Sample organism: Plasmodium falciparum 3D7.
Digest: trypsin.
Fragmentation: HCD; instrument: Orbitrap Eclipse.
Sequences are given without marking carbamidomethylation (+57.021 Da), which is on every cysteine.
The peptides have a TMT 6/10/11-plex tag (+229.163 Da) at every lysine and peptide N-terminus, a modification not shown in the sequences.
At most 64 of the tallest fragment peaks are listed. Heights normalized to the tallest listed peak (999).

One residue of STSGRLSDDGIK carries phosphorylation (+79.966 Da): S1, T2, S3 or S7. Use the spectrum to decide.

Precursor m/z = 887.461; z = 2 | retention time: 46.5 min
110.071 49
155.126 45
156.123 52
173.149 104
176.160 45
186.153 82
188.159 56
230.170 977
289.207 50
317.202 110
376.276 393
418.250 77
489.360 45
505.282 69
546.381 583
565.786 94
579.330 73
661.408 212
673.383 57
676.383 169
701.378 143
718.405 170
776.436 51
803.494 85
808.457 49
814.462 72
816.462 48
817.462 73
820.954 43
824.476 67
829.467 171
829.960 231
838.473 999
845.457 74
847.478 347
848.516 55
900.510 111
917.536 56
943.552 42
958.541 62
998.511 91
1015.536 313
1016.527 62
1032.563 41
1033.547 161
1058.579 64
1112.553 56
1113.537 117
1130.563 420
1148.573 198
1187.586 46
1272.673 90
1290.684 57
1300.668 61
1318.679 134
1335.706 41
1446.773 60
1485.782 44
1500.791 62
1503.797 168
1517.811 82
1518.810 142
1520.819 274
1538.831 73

What is seen for b3+ at 505.282 and b5+ at 718.405 fits S7 and does not fit S3. When tested against b2+ at 418.250, b3+ at 505.282 and b5+ at 718.405, the placement at S7 holds and the placement at T2 does not. The ion evidence from b1+ at 317.202, b2+ at 418.250 and b5+ at 718.405 matches a modified S7 and not a modification on S1. The modification lies on S7, hence STSGRLS[Phospho]DDGIK.

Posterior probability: 0.99
Fragment assignments:
intact tag: 230.170
a1+: 289.207
b1+: 317.202
y1+: 376.276
b2+: 418.250
y2+: 489.360
b3+: 505.282
y3+: 546.381
b9-H3PO4++: 565.786
y4+: 661.408
b5-NH3+: 701.378
b5+: 718.405
y5+: 776.436
b6-NH3+: 814.462
precursor-H3PO4++: 838.473
y6-H3PO4+: 845.457
b7-H3PO4+: 900.510
y7-H3PO4+: 958.541
b8-H3PO4+: 1015.536
b9-H3PO4+: 1130.563
b10-H3PO4+: 1187.586
b11-H3PO4+: 1300.668